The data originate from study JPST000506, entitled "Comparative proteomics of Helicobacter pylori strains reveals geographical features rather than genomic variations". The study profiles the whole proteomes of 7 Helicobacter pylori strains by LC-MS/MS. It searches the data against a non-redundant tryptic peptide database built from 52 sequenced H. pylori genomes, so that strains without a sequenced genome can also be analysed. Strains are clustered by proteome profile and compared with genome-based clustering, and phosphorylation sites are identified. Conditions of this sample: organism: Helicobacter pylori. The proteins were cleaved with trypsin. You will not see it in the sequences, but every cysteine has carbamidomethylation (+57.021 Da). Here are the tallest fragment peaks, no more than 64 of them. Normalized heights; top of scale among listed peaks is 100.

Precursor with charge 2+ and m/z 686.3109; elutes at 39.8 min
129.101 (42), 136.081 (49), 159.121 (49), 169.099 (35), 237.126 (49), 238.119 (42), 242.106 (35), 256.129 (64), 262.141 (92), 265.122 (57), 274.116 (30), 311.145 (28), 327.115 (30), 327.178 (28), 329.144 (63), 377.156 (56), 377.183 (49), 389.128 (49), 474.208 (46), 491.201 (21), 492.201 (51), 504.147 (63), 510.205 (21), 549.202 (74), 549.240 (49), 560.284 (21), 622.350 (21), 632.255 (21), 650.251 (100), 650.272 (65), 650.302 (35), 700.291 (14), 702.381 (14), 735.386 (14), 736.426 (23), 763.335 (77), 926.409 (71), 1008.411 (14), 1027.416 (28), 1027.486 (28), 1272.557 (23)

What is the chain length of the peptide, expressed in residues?
Length: 13 residues.

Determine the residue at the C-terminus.
Lysine, symbol K.

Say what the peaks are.
129.10 [y1-H2O+]; 169.10 [b2-H2O+]; 256.13 [b3-H2O+]; 262.14 [y2+]; 389.13 [int(TGDD)]; 492.20 [y4+]; 632.26 [y6-H2O+]; 650.27 [y6+]; 763.34 [y7+]; 926.41 [y8+]; 1272.56 [y12+]

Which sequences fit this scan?
VSSATYITGDDDK, near certain, 99%

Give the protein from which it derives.
Chemotaxis protein (AA977_00835, A0A1A9HAR1, Helicobacter pylori), residues 218 to 230; the same sequence is also encoded elsewhere (other genes: 5).

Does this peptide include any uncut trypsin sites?
No missed cleavages.

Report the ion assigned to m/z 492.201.
For m/z 492.201, the assignment is y4+: the last 4 residues (DDDK), charge 1+.

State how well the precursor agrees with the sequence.
Error in ppm: -9.4 (calculated m/z 686.3174).